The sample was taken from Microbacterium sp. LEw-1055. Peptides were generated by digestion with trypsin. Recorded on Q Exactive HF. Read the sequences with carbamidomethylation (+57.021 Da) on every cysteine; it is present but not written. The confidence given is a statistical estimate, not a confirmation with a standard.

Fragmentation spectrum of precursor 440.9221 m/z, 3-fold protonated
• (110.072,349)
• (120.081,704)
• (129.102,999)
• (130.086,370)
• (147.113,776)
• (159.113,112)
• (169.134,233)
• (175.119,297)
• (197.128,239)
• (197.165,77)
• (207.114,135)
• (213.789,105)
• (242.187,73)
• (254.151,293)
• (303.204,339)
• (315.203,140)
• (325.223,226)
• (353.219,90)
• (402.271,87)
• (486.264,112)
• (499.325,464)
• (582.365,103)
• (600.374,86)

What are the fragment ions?
y1 +K at 147.113; y3 +GV at 303.204; y4 +V at 402.271; y5 +P at 499.325; y6 +T at 600.374; b2 +KL at 242.187; y1-H2O at 129.102; y1-NH3 at 130.086; y6-H2O at 582.365; internal-PV-CO at 169.134; internal-PV at 197.128; internal-PVG at 254.151; internal-PVGV at 353.219; immonium F at 120.081

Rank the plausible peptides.
KLSFTGSTPVGVK
Match probability: 99%
Other candidates: -

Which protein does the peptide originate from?
Succinate-semialdehyde dehydrogenase (NS220_13300, A0A147EV08, Microbacterium testaceum), residues 233 to 245; number of other genes with the same peptide: 3.

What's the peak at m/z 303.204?
m/z 303.204 is identified as y3, representing the last 3 residues (GVK), charge 1+.

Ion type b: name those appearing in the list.
b2.